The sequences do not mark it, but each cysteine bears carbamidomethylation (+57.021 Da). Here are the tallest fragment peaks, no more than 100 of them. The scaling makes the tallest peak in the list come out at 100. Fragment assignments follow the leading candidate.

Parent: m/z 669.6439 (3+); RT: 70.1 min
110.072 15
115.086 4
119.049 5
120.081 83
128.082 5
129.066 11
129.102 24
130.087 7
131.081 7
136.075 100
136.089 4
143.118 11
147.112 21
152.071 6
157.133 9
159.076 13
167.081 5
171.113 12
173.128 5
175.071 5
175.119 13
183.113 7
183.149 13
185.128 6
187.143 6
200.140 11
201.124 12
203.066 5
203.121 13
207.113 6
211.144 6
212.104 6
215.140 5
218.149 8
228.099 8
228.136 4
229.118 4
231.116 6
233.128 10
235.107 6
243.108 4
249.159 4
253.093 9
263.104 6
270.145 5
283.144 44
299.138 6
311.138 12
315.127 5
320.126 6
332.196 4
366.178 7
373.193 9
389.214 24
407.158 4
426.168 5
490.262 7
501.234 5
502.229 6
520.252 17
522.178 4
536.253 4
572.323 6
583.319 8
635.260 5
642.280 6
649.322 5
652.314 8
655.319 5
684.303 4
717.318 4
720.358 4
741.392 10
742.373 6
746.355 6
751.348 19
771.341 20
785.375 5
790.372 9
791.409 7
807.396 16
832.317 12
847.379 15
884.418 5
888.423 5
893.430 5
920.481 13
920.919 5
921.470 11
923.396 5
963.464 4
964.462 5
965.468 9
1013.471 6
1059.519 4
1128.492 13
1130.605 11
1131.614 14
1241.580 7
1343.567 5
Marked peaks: 147.112 [y(1) +K], 218.149 [y(2) +A], 332.196 [y(3) +N], 389.214 [y(4) +G], 536.253 [y(5) +M[Oxidation]], 649.322 [y(6) +I], 720.358 [y(7) +A], 807.396 [y(8) +S], 965.468 [y(10) +SA], 311.138 [b(2) +YF], 426.168 [b(3) +D], 832.317 [b(7)], 129.102 [y(1)-H2O], 130.087 [y(1)-NH3], 200.140 [y(2)-H2O], 201.124 [y(2)-NH3], 790.372 [y(8)-NH3], 283.144 [a(2)], 243.108 [internal-GNA], 407.158 [internal-DSFG], 120.081 [imm. F], 136.075 [imm. Y]
Proposed sequence: YFDSFGDLPSASAIM[Oxidation]GNAK
Reliability: 99%
PTMs: oxidation on M15; Calculated monoisotopic mass: 2005.9091 Da; Backbone bonds with an ion: 12 of 18; Protein match: Beta-globin (Hbbt1, A8DUQ5); Location: 42-60
Apparently also in the isolation window: DHLFEESTFAPYIDELSDEQHR, charge 4, m/z 670.31; its peaks: 175.119 [y(1)], 253.093 [b(2)], 366.178 [b(3)], 684.303 [y(5)], 771.341 [y(6)], 884.418 [y(7)], 1128.492 [y(9)], 1241.580 [y(10)]

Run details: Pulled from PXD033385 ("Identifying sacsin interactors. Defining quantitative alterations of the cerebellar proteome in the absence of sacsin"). The study covers Homo sapiens and Mus musculus. Experimental condition: strain: C57BL/6; material: cerebellum; genotype: wild type; extract: whole tissue lysate (8 M urea); method: Orbitrap Exploris 480. Proteins were cut into peptides with trypsin. Peptides were fragmented with HCD.